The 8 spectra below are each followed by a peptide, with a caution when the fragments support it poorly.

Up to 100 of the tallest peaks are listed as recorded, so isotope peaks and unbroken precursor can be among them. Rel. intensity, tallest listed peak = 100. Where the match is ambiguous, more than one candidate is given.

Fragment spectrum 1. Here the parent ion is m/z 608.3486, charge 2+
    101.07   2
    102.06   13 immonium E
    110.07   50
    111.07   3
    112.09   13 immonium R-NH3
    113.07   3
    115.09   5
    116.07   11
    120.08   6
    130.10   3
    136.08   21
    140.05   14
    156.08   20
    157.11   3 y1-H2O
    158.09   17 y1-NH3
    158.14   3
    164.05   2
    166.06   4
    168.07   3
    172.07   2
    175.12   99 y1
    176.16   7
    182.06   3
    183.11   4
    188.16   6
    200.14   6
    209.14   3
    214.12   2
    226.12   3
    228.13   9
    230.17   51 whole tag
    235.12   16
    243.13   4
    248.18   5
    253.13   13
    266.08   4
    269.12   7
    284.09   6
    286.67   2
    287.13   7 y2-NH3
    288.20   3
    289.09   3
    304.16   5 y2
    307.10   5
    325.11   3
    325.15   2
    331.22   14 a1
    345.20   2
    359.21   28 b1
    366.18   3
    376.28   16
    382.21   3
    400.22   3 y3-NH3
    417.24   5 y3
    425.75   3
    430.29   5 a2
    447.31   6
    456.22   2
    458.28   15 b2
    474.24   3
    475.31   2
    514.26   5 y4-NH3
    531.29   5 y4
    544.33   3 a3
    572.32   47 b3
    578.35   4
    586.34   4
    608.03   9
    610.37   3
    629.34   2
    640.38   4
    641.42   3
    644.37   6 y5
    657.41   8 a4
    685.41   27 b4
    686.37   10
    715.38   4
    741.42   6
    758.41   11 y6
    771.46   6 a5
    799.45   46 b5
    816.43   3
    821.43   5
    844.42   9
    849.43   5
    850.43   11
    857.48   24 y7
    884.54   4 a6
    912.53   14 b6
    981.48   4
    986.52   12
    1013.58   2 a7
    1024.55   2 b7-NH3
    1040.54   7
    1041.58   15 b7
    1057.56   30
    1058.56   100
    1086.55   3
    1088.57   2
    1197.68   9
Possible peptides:
  [TMT6plex]-EVNLNLER - confident, 99%
Organism: Nematostella vectensis
Neutral mass: 1214.683 Da

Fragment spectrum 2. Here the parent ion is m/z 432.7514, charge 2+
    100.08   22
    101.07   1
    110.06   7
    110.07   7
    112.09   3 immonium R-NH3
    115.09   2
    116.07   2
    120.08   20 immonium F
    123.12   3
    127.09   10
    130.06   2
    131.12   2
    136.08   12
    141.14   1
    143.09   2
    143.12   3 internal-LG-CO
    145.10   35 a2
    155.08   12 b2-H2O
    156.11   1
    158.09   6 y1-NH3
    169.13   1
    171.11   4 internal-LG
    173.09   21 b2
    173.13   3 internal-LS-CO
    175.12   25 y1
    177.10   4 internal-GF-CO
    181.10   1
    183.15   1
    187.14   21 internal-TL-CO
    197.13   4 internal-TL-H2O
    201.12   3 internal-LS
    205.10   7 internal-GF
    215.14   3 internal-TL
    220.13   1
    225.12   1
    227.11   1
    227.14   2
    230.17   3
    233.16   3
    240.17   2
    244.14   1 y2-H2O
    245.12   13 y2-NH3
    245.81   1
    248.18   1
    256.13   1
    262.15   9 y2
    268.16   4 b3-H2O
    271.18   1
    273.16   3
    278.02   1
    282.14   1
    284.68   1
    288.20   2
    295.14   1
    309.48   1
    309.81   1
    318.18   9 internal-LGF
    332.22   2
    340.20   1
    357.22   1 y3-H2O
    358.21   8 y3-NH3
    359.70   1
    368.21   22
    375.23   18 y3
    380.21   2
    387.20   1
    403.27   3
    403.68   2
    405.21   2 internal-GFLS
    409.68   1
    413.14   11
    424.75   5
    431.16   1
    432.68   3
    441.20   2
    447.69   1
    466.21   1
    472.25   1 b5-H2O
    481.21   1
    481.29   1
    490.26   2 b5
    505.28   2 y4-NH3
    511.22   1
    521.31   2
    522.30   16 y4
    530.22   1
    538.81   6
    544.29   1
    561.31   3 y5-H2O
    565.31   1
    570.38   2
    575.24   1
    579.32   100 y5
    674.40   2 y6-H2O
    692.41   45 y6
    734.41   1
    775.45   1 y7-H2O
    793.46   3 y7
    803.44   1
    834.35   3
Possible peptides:
  ATLGFLSR - confident, 99%
Organism: Nematostella vectensis
Neutral mass: 863.488 Da

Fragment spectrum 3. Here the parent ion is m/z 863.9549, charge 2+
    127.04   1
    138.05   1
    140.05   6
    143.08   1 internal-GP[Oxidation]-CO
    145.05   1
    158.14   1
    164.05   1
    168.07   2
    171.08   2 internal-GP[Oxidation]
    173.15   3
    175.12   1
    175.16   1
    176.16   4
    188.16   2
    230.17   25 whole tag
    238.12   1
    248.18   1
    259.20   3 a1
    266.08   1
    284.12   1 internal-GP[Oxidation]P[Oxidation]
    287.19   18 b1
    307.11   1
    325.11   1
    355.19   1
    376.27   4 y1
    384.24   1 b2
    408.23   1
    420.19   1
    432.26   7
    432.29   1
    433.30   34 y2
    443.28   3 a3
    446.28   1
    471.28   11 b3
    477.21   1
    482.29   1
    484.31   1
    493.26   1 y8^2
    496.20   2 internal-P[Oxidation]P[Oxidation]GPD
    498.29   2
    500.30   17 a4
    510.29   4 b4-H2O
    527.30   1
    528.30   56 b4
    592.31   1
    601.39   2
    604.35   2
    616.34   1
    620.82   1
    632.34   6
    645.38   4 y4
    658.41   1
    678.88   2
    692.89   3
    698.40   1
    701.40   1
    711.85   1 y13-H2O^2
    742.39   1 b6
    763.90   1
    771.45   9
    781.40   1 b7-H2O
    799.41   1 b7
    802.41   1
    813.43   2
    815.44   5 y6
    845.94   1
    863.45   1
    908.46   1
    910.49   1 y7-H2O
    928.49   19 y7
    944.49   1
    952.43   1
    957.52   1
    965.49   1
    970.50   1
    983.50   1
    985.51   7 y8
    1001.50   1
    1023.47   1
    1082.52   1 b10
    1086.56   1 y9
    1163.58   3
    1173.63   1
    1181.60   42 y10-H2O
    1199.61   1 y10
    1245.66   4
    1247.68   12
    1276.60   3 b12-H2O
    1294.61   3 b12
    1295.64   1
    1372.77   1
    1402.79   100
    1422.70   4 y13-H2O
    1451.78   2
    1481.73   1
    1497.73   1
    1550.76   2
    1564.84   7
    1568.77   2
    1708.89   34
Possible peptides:
  [TMT6plex]-GPSGP[Oxidation]TGP[Oxidation]P[Oxidation]GPDGK[TMT6plex] - leaning, 75%
Neutral mass: 1725.895 Da

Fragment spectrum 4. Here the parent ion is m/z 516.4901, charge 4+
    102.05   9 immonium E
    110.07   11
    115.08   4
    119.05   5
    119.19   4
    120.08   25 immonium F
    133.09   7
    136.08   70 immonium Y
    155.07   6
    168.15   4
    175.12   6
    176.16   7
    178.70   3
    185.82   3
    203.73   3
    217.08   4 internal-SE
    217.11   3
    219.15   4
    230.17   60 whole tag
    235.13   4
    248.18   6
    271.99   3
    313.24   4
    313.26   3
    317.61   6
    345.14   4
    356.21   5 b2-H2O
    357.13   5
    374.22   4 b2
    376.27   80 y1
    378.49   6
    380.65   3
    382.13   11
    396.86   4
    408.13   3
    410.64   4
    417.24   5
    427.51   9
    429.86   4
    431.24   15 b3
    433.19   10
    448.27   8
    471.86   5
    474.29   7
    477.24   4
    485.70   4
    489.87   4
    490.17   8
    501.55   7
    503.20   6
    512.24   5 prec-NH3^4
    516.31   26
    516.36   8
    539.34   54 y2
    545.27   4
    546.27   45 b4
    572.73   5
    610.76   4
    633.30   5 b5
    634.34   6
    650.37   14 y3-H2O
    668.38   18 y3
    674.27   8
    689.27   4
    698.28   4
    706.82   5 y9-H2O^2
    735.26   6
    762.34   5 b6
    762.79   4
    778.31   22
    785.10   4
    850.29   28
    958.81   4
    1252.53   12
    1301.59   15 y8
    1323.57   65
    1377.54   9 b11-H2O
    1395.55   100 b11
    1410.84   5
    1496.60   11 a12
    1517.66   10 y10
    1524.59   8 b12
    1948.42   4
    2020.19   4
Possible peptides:
  [TMT6plex]-GSGDSEGLYFDEYK[TMT6plex], carrying a potassium ion in place of a proton (+37.956 Da) at an undetermined site - fairly confident, 90%
Organism: Nematostella vectensis
Neutral mass: 2061.931 Da

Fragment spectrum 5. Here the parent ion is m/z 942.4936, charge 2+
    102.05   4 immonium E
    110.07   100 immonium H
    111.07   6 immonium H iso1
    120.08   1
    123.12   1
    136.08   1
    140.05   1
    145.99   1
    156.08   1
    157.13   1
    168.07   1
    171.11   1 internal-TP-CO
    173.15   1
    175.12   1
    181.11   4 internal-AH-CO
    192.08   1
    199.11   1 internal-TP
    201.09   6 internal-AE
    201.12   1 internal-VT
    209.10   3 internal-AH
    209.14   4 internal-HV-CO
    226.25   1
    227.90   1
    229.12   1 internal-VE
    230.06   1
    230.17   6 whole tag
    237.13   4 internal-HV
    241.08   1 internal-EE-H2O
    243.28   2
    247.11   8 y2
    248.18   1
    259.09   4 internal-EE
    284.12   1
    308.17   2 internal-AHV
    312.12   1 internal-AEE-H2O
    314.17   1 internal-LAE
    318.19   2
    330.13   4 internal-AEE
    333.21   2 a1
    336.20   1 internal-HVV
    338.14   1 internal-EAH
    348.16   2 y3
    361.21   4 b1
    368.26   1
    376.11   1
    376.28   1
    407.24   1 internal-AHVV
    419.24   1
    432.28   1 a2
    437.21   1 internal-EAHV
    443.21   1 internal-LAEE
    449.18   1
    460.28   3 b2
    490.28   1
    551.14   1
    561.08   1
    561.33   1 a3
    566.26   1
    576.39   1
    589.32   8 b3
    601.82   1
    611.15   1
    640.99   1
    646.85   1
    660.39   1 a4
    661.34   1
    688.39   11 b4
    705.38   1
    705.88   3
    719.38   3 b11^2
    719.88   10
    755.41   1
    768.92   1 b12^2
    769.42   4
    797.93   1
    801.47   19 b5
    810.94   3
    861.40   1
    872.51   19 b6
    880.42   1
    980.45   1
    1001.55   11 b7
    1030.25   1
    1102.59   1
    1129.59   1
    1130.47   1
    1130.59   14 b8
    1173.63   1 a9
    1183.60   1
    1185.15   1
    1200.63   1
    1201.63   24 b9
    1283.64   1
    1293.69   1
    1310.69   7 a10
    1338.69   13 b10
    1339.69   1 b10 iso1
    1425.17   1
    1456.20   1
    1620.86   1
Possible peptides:
  [TMT6plex]-MVEVLAEEAHVVTPM - confident, 99%
Organism: Nematostella vectensis
Neutral mass: 1882.973 Da

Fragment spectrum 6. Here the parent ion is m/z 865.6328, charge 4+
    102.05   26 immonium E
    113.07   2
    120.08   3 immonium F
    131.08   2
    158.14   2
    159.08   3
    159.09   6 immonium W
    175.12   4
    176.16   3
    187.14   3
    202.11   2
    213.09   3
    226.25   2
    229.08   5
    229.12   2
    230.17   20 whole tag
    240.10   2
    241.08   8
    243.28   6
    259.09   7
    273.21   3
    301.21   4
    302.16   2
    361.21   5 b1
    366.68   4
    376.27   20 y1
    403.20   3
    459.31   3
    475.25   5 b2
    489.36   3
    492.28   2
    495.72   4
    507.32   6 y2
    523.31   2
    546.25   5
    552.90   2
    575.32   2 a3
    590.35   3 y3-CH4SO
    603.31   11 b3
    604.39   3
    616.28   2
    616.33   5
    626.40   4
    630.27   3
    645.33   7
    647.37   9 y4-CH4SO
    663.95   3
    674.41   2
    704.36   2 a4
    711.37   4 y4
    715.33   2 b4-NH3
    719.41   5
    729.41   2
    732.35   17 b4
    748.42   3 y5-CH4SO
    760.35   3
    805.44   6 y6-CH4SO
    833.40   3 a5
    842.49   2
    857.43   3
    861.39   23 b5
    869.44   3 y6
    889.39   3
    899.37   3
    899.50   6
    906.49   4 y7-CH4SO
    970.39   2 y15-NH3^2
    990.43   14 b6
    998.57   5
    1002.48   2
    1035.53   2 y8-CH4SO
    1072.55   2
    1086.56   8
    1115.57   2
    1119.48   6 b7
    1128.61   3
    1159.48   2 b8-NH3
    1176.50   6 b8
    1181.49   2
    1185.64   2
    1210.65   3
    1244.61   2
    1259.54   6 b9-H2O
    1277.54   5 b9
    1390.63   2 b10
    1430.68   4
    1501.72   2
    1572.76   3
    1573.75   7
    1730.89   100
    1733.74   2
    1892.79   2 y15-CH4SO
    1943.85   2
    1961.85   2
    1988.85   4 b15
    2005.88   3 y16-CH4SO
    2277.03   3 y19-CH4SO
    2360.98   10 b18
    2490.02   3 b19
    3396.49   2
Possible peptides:
  [TMT6plex]-MNQEEEEGTIIDAFNAWDETGTGM[Oxidation]MK[TMT6plex] and a calcium ion in place of two protons (+37.947 Da), position not fixed by the fragments - leaning, 65%
  [TMT6plex]-MNQEEEEGTIIDAFNAWDETGTGMM[Oxidation]K[TMT6plex] with a calcium ion in place of two protons (+37.947 Da) (unlocalised) - doubtful, 25%
Organism: Nematostella vectensis
Neutral mass: 3458.502 Da

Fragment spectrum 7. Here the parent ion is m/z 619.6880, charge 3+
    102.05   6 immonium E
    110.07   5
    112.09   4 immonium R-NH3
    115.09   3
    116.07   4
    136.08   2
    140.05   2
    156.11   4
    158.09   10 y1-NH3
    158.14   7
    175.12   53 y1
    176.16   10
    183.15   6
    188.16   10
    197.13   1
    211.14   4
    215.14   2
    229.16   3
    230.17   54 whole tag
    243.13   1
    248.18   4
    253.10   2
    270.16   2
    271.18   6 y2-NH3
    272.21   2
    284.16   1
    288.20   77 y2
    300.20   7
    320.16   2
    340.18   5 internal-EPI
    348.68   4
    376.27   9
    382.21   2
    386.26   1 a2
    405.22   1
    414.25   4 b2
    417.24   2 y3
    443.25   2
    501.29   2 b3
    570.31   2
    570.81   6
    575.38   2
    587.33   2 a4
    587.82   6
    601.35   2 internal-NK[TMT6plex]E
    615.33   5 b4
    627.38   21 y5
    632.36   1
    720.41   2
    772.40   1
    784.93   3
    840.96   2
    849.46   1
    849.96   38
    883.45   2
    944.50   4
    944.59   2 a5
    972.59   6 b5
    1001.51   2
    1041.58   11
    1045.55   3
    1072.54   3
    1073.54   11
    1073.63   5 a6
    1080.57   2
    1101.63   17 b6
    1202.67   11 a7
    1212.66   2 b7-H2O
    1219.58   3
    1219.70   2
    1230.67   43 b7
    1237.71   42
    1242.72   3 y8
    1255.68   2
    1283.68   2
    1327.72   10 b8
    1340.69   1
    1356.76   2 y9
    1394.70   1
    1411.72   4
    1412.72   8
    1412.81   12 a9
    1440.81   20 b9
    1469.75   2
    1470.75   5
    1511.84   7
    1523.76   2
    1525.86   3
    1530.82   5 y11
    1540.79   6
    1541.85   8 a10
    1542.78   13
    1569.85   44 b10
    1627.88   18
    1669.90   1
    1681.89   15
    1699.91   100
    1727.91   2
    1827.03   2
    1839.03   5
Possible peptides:
  [TMT6plex]-PSSNK[TMT6plex]EEPIEIR - confident, 99%
Organism: Nematostella vectensis
Neutral mass: 1856.042 Da

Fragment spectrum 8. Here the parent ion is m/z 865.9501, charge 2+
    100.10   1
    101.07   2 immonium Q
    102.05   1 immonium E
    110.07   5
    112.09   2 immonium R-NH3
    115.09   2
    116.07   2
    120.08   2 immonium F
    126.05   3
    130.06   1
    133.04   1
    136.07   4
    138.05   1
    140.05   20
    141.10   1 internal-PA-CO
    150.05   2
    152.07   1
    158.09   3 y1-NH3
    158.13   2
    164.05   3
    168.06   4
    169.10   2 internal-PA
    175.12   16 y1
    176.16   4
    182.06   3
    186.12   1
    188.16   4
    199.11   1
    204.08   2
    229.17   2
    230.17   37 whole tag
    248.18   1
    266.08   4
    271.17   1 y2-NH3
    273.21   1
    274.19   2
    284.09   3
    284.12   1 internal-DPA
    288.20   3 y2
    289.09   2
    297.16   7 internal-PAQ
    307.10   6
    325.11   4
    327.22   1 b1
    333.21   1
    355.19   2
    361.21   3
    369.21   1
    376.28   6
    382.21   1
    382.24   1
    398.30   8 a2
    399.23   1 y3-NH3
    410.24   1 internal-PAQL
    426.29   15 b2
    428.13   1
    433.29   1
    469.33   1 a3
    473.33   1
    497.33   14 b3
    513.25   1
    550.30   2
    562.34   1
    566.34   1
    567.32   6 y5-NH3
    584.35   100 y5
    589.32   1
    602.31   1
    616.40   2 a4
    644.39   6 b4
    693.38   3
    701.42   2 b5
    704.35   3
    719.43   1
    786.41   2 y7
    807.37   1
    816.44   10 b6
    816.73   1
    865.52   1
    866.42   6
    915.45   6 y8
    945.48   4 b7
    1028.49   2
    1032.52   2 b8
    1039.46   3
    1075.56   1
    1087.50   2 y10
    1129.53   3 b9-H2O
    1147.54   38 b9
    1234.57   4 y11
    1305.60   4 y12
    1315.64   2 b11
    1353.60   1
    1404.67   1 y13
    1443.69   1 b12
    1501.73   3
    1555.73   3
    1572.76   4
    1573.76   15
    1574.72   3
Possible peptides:
  [TMT6plex]-PVAFGDESDPAQLR - confident, 99%
Organism: Nematostella vectensis
Neutral mass: 1729.886 Da

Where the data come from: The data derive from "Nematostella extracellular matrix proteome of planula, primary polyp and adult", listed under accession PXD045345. The origin of the sample is Nematostella vectensis. The proteins underwent trypsin digestion. The mass spectrometer used for acquisition was Q Exactive.